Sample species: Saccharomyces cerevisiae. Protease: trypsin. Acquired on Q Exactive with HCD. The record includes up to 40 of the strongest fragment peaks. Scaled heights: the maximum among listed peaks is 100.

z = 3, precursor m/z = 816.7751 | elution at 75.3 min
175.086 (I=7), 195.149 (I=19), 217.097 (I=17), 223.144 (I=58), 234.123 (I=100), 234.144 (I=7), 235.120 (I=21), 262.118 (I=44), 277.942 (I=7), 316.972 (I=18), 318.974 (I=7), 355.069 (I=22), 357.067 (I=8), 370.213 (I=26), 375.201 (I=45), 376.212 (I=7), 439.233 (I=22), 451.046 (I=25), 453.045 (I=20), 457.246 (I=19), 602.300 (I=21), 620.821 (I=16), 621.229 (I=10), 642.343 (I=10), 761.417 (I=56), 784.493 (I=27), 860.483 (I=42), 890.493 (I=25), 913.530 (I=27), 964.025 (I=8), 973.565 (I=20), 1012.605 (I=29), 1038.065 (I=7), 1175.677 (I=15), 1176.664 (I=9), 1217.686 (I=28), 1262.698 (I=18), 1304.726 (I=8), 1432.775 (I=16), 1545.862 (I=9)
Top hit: NFLFFPHLQSPFLVGQTQLSK (prob. 99%)
Monoisotopic mass: 2447.3002 Da; Bonds covered: 12 of 20; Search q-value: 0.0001; Protein: 60S ribosome subunit biogenesis protein NOP8 (NOP8, Q08287); Position in protein: 414-434; Precursor neutral mass: 2447.303 Da; Stretches of unproven order: N1-F2, P6-H7, P11-F12, G15-L19, S20-K21
Fragment annotation: 234.144 (y2); 761.417 (y7); 860.483 (y8); 973.565 (y9); 1217.686 (y11); 1304.726 (y12); 1432.775 (y13); 1545.862 (y14); 890.493 (y16 2+); 964.025 (y17 2+); 262.118 (b2); 375.201 (b3); 234.123 (a2); 235.120 (int PH)